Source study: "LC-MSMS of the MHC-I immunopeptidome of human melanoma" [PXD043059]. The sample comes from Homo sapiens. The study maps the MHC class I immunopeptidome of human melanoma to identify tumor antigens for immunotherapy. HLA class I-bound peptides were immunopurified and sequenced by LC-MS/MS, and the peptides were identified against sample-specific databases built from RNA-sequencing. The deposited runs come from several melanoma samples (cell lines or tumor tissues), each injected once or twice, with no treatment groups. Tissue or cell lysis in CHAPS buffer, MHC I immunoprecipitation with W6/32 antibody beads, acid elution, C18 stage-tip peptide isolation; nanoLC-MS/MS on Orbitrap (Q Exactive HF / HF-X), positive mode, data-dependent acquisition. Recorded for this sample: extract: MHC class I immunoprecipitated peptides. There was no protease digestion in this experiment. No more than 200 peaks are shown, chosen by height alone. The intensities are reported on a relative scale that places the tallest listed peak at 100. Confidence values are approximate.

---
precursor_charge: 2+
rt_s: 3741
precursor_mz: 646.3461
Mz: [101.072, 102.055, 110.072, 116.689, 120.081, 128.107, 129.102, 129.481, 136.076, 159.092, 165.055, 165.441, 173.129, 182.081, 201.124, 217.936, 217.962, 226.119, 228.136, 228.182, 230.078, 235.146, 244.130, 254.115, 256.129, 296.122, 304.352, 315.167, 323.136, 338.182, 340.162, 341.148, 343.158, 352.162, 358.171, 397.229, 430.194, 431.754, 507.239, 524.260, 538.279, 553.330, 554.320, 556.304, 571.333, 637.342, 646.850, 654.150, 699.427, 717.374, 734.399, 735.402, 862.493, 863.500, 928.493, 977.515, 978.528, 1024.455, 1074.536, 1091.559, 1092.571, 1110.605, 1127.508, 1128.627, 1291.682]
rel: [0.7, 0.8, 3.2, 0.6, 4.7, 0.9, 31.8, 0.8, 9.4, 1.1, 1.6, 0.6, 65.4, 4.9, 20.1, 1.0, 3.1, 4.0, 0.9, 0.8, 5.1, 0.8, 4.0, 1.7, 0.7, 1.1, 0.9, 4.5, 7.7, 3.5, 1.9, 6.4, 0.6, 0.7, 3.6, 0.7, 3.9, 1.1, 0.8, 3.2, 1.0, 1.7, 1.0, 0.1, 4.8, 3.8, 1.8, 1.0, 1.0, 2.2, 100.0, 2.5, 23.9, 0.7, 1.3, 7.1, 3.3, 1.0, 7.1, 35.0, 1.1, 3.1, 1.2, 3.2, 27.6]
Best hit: SINDKPLWRY
Confidence in the match: 0.99
Backbone bonds with an ion: 8 of 9
From protein: Teneurin-4 (TENM4, Q6N022)
Location: 2206-2215
Order taken from the database: S1-I2
Assignments:
| m/z | ion |
|---|---|
| 136.08 | immonium Y |
| 159.09 | immonium W |
| 173.13 | a2 |
| 182.08 | y1 |
| 201.12 | b2 |
| 228.14 | internal IN |
| 230.08 | internal ND |
| 244.13 | internal DK |
| 315.17 | b3 |
| 338.18 | y2 |
| 358.17 | internal NDK |
| 430.19 | b4 |
| 431.75 | y6^2 |
| 507.24 | y3-17 |
| 524.26 | y3 |
| 637.34 | y4 |
| 717.37 | y5-17 |
| 734.40 | y5 |
| 735.40 | y5 M+1 |
| 862.49 | y6 |
| 863.50 | y6 M+1 |
| 977.52 | y7 |
| 1074.54 | y8-17 |
| 1091.56 | y8 |
| 1092.57 | y8 M+1 |
| 1110.61 | b9 |
| 1291.68 | p |